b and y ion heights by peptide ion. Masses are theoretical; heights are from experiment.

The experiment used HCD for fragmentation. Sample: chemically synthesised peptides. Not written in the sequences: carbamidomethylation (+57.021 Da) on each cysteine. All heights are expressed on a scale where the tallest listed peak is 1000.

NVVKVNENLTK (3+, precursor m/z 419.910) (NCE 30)
147.113|530 = y1
214.119|180 = b2
221.145|130 = b4 2+
248.160|710 = y2
313.187|70 = b3
361.245|330 = y3
441.282|280 = b4
473.272|320 = y8 2+
475.287|490 = y4
522.806|100 = y9 2+
604.330|440 = y5
718.373|1000 = y6
817.441|720 = y7
945.536|110 = y8

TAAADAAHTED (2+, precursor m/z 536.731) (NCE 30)
134.045|50 = y1
173.092|1000 = b2
244.129|350 = b3
315.166|80 = b4
450.688|40 = y9 2+
501.194|200 = y4
572.231|120 = y5
643.268|140 = y6
758.295|370 = y7
829.332|390 = y8
900.369|830 = y9
971.406|80 = y10

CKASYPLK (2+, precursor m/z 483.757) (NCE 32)
147.113|550 = y1
260.197|160 = y2
289.133|190 = b2
305.636|20 = b5 2+
354.163|90 = b6 2+
357.250|830 = y3
360.170|150 = b3
403.742|150 = y7 2+
447.202|50 = b4
520.313|140 = y4
607.345|250 = y5
610.265|550 = b5
678.382|1000 = y6
707.318|40 = b6
806.477|110 = y7
820.402|120 = b7

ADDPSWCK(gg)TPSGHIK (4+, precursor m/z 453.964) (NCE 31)
147.113|120 = y1
187.071|270 = b2
260.197|60 = y2
302.098|150 = b3
319.685|270 = y6 2+
370.208|40 = y7 2+
397.256|40 = y3
399.151|30 = b4
454.277|160 = y4
486.183|70 = b5
491.277|60 = y8 2+
504.586|60 = y12 3+
541.309|170 = y5
571.293|160 = y9 2+
638.362|1000 = y6
664.332|80 = y10 2+
707.848|60 = y11 2+
739.410|180 = y7
756.375|150 = y12 2+
777.326|20 = b13 2+
981.548|40 = y8
1141.578|30 = y9